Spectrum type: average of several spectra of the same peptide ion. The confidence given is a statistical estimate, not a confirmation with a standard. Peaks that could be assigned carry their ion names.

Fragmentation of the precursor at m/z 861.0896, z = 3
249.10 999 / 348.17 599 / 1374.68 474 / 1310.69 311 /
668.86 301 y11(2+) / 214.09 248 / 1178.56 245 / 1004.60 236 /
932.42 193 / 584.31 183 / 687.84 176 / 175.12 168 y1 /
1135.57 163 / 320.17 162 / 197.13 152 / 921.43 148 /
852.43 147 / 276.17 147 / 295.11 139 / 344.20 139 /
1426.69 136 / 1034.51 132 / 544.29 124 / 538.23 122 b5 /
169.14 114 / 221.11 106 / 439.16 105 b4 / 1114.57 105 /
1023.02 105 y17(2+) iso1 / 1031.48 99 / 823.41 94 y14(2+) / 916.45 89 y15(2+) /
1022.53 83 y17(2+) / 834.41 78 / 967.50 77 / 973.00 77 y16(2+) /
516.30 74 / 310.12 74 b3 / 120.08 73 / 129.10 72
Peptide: N[Deamidated]GHEVVLWGHDPEHIATLERDR (probable, 90%)
Modifications: deamidation on N1
Molecular formula: C112H169N35O36
Monoisotopic mass: 2580.2469 Da
Explained intensity: 17%
Cleavages seen: 8 of 21
Protein match: Glycerol-3-phosphate dehydrogenase [NAD(P)+] (gpsA, P0A6S7)
Protein positions: 27-48
Species: Escherichia coli

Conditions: The biological material was derived from Escherichia coli. Fragmentation method: HCD.